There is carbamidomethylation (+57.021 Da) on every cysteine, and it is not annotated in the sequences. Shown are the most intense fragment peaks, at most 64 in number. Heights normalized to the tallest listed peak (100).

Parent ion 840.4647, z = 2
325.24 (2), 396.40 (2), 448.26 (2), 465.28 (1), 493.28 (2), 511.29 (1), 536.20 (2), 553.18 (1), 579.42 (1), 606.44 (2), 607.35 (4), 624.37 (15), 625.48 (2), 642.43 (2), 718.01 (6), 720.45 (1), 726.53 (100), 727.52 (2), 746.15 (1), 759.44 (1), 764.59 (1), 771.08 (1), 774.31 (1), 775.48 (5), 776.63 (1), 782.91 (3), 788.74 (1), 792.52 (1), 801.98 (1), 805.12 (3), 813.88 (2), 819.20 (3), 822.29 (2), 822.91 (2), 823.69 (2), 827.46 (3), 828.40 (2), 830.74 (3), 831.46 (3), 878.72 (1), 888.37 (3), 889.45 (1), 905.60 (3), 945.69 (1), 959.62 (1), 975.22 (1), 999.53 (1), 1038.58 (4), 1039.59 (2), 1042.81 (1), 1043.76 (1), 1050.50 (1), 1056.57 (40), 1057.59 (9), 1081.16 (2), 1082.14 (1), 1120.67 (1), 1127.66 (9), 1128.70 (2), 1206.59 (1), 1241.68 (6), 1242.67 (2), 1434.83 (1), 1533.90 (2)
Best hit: DLPLNAPALSDVEVVK
Confidence in the match: 99%
Elemental formula: C75H126N18O25; Theoretical neutral mass: 1678.9142 Da; Share of listed intensity explained: 72%; Bonds covered: 7 of 15; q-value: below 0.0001; Neutral mass: 1678.915 Da
Assignments: 726.53 -> y14^2 | 1056.57 -> y10 | 624.37 -> b6 | 1127.66 -> y11 | 1057.59 -> y10 13C | 1241.68 -> y12 | 775.48 -> y7 | 607.35 -> b6-NH3 | 1038.58 -> y10-H2O | 831.46 -> parent-H2O^2 | 782.91 -> y15^2 | 905.60 -> b9 | 1128.70 -> y11 13C | 1533.90 -> b15 | 1242.67 -> y12 13C | 625.48 -> b6 13C | 776.63 -> y7 13C

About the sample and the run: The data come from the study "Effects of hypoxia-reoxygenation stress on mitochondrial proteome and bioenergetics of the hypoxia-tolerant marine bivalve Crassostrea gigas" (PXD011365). Origin (species): Magallana gigas. Sample details: material: gill mitochondria; extract: phosphoprotein-enriched mitochondrial proteins. The digesting enzyme was trypsin. Fragment tolerance: 0.5 m/z.